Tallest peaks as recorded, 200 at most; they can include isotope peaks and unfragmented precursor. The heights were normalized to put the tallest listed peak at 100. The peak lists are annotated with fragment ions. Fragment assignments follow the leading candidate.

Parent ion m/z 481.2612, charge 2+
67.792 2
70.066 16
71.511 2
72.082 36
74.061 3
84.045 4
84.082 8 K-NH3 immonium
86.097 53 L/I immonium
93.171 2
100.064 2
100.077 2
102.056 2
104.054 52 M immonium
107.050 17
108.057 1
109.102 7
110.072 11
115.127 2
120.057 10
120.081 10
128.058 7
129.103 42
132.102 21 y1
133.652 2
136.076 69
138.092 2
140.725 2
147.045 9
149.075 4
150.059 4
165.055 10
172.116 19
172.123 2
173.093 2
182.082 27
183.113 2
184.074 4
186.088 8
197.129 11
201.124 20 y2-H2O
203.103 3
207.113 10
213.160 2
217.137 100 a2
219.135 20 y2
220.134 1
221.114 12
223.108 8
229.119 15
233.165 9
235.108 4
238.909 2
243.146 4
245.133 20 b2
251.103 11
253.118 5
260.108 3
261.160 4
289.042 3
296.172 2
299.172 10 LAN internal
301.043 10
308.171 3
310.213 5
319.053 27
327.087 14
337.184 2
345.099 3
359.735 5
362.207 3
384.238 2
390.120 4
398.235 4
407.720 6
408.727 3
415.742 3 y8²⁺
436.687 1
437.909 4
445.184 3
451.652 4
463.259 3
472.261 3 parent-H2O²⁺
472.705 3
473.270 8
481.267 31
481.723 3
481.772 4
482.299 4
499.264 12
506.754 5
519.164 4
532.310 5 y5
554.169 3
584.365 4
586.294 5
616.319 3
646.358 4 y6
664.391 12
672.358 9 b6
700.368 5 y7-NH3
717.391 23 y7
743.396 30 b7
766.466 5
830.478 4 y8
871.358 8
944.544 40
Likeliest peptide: MLANKNASL - 99%
Molecular formula: C40H72N12O13S; Calculated mass: 960.5063 Da; Precursor error: +1.7 ppm; Backbone bonds with an ion: 7 of 8; Order taken from the database: K5-N6

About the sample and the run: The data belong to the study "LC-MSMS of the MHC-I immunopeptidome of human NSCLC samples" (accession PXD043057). The sample is from Homo sapiens. Recorded for this sample: material: lung tumor tissue; clinical group: non-small cell lung carcinoma; extract: MHC class I immunoprecipitation (W6/32), eluted peptides. The peptides under study were measured in the absence of a protease digestion step. Run on orbitrap.